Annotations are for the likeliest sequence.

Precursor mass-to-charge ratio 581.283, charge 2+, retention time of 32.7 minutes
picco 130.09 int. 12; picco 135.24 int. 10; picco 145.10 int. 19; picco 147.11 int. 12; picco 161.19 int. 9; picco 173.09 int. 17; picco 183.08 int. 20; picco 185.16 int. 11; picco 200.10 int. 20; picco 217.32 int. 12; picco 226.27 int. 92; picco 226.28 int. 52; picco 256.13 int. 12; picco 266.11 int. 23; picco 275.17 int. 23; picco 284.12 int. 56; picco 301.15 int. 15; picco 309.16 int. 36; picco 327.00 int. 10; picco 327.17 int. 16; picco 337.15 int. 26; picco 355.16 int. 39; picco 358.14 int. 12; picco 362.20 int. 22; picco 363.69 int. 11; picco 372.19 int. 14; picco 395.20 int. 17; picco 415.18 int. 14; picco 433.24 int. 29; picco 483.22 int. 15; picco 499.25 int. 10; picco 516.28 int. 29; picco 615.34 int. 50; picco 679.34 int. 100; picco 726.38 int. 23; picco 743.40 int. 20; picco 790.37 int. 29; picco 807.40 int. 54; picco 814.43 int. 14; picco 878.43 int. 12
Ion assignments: y1 at 147.11 | y2 at 275.17 | y3 at 362.20 | y4 at 433.24 | y6 at 679.34 | y7 at 807.40 | y8 at 878.43 | b2 at 183.08 | b3 at 284.12 | b4 at 355.16 | b5 at 483.22 | y1-NH3 at 130.09 | y5-CH4SO at 516.28 | y6-CH4SO at 615.34 | y7-CH4SO at 743.40 | y7-NH3 at 790.37 | y7-H2O^2+ at 395.20 | b3-H2O at 266.11 | b4-H2O at 337.15 | a3 at 256.13 | a4 at 327.17 | AT-CO internal at 145.10 | AT internal at 173.09 | AQ internal at 200.10 | TAQ internal at 301.15 | ATAQ internal at 372.19
Ranking:
1. [Gln->pyro-Glu]-QATAQVM[Oxidation]ASQK (very strong)
Formula: C47H80N14O18S | Intensity explained: 69% | Bonds covered: 8 of 10 | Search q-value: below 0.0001 | Observed mass: 1160.551 Da

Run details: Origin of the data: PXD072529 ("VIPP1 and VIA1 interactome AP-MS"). Species listed for the study: Synechocystis sp. PCC 6803 and Chlamydomonas reinhardtii. The study identifies interaction partners of the chloroplast protein VIA1 and the thylakoid remodelling factor VIPP1, using FLAG and anti-VIPP1 co-immunoprecipitation with mass spectrometry in Chlamydomonas reinhardtii under standard and high light, in wild type and via1 backgrounds, with bead-only or untagged controls. A FLAG IP of a tagged VIA1 ortholog in Synechocystis sp. PCC 6803 tests conservation. Protease for the digest: trypsin. Fragmentation | HCD.